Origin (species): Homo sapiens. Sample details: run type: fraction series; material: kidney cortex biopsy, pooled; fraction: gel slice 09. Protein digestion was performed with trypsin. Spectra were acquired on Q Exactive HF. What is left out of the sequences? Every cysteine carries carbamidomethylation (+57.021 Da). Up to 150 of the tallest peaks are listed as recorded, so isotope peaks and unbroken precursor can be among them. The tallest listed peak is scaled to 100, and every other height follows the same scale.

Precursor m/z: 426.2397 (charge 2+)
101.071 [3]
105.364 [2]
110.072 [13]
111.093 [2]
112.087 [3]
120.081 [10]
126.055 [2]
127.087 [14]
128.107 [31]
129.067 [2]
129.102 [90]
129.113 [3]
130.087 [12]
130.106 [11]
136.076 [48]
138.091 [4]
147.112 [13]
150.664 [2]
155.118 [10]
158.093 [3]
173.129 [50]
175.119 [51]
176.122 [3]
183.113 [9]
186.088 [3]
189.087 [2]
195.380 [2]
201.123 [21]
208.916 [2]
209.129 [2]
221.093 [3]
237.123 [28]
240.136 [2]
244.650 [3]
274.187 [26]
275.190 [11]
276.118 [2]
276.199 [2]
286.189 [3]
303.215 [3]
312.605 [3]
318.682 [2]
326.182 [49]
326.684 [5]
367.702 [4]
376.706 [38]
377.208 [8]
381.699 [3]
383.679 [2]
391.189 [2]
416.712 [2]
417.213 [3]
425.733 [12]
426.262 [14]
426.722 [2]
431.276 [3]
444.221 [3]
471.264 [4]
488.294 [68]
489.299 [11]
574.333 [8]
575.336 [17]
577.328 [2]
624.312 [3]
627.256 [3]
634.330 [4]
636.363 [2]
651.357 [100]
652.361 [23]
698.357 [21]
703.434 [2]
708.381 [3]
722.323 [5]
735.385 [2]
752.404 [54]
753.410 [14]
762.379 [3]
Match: VTYGQKR - very high, 99%
Mods: none
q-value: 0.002
Protein: ATP-dependent RNA helicase DDX1 (DDX1, Q92499)
Position in protein: 688-694
Protein's organism: Homo sapiens
Observed mass: 850.465 Da
Peaks accounted for: y1 175.119, y2 303.215, y3 431.276, y4 488.294, y4^2+ 244.650, y5 651.357, y5^2+ 326.182, y6 752.404, y6^2+ 376.706, b2 201.123, y1-NH3 158.093, y2-NH3 286.189, y4-NH3 471.264, y5-NH3 634.330, y6-NH3 735.385, y6-H2O^2+ 367.702, b2-H2O 183.113, a2 173.129, internal GQ 186.088, internal YG 221.093, immonium Q 101.071, immonium R-NH3 112.087, immonium R 129.113, immonium Y 136.076, y1 13C 176.122, y5^2+ 13C 326.684, y6^2+ 13C 377.208, y4 13C 489.299, y5 13C 652.361, y6 13C 753.410